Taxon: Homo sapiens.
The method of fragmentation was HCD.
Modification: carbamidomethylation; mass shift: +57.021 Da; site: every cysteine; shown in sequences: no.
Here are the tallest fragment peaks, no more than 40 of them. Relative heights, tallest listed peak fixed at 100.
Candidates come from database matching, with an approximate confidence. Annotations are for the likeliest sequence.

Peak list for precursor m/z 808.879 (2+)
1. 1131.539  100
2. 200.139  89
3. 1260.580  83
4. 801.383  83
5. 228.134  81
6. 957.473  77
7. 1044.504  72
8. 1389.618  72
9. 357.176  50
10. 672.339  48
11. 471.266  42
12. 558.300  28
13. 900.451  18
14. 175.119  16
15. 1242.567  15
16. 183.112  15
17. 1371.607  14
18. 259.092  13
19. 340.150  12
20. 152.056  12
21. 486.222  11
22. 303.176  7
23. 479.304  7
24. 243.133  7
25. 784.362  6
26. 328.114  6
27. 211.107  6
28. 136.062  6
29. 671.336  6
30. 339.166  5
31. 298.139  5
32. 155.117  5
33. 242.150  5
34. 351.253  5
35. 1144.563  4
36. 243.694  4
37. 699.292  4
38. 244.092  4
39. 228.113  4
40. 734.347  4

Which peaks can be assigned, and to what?
175.119 -> y1 +R, 303.176 -> y3 +GA, 471.266 -> y5 +PA, 558.300 -> y6 +S, 672.339 -> y7 +N, 801.383 -> y8 +E, 900.451 -> y9 +V, 957.473 -> y10 +G, 1044.504 -> y11 +S, 1131.539 -> y12 +S, 1260.580 -> y13 +E, 1389.618 -> y14 +E, 228.134 -> b2 +NL, 357.176 -> b3 +E, 486.222 -> b4 +E, 1371.607 -> b14, 784.362 -> y8-NH3, 1242.567 -> y13-H2O, 211.107 -> b2-NH3, 339.166 -> b3-H2O, 340.150 -> b3-NH3, 699.292 -> b7-H2O, 200.139 -> a2, 243.133 -> int(LE), 244.092 -> int(EN), 259.092 -> int(EE)

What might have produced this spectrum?
NLEESSGVENSPAGAR, secure